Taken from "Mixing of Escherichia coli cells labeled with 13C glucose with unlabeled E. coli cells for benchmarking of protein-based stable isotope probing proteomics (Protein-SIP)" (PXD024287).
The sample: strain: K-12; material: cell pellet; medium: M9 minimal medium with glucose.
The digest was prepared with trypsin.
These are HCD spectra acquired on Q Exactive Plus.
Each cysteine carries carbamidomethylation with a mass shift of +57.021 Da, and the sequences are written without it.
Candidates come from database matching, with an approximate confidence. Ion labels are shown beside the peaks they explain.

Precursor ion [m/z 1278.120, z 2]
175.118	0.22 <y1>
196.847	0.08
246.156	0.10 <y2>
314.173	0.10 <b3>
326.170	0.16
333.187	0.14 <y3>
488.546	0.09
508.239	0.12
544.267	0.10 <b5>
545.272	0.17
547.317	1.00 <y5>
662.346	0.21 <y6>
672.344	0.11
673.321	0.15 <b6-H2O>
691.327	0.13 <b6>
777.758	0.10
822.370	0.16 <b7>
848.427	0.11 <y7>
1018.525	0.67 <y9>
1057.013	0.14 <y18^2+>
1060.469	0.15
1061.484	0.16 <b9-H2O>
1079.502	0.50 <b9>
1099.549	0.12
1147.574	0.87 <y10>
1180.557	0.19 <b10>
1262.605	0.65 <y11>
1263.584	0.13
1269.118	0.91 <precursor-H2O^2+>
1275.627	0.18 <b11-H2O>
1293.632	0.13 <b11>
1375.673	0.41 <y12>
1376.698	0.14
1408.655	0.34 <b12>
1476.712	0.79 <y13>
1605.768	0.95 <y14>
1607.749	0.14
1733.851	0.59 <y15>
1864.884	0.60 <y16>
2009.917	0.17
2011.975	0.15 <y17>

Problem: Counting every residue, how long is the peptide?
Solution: The peptide is 22 residues long.

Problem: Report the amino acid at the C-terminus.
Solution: It is arginine (R).

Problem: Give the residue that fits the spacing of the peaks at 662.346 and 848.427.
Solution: A gap of 186.081 fits tryptophan (W), residue mass 186.079.

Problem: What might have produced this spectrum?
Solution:
1. EALETFMKETIDEGLWDTLSAR (very strong)

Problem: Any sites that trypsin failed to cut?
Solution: n = 1; after K8.

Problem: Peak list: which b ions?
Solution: b3, b5, b6, b7, b9, b10, b11 and b12.